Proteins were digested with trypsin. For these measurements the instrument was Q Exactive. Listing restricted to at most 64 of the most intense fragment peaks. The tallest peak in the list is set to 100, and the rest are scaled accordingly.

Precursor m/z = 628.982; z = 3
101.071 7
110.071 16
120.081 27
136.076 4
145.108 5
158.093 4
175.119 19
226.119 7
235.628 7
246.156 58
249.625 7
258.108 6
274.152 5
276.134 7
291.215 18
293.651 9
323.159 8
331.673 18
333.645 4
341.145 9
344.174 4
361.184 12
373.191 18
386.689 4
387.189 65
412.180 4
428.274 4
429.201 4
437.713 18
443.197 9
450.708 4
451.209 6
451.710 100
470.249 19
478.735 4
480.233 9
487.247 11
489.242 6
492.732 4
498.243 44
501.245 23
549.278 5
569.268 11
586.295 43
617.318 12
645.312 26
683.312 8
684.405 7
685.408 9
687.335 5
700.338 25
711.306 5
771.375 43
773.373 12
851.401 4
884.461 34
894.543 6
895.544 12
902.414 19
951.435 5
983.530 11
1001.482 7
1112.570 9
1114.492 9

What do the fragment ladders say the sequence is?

The precursor's neutral mass is 1883.924 Da, given m/z 628.982 and charge 3+.

y series read C-terminus first; origin at water plus a proton (19.018):
y1 175.119: +156.101 = R
y2 246.156: +71.037 = A
y4 489.242: +243.086 = perhaps D + Q, or E + N, or G + W (order unknown)
y5 586.295: +97.053 = P
y6 700.338: +114.043 = N
y7 771.375: +71.037 = A
y8 884.461: +113.086 = L/I
y9 983.530: +99.069 = V
y10 1112.570: +129.040 = E
From the final y ion to the whole peptide (MH+): 772.36 = residues not identified by this step

b series, reading in from the N-terminus, initial value a proton (1.007):
b1 274.152: +273.145 = E with the terminal +144.10
b2 361.184: +87.032 = S
b3 498.243: +137.059 = H
b4 645.312: +147.069 = F
b5 773.373: +128.061 = Q
b6 902.414: +129.041 = E
b7 1001.482: +99.068 = V

Sequence with mass gaps: (+144.10)-ESHFQEVLANP[gap 243.086]AR. Each L may be isoleucine.

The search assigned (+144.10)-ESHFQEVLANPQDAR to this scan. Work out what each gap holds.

QD accounts for the 243.086 gap (calc. 243.086).
Calculated mass 1883.925 Da; observed 1883.924 Da.

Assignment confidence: 0.99
Assigned peaks: [(175.119, "y1"), (246.156, "y2"), (489.242, "y4"), (586.295, "y5"), (293.651, "y5 2+"), (700.338, "y6"), (771.375, "y7"), (884.461, "y8"), (983.530, "y9"), (1112.570, "y10"), (274.152, "b1"), (361.184, "b2"), (498.243, "b3"), (249.625, "b3 2+"), (645.312, "b4"), (323.159, "b4 2+"), (773.373, "b5"), (387.189, "b5 2+"), (902.414, "b6"), (451.710, "b6 2+"), (1001.482, "b7"), (501.245, "b7 2+"), (158.093, "y1-NH3"), (569.268, "y5-NH3"), (683.312, "y6-NH3"), (480.233, "b3-H2O"), (443.197, "b6-NH3 2+"), (492.732, "b7-NH3 2+"), (549.278, "b8-NH3 2+"), (470.249, "a3"), (617.318, "a4"), (226.119, "int(PQ)"), (258.108, "int(QE)"), (276.134, "int(FQ)"), (341.145, "int(PQD)"), (412.180, "int(PQDA)"), (101.071, "immonium Q"), (110.071, "immonium H"), (120.081, "immonium F"), (145.108, "whole tag")]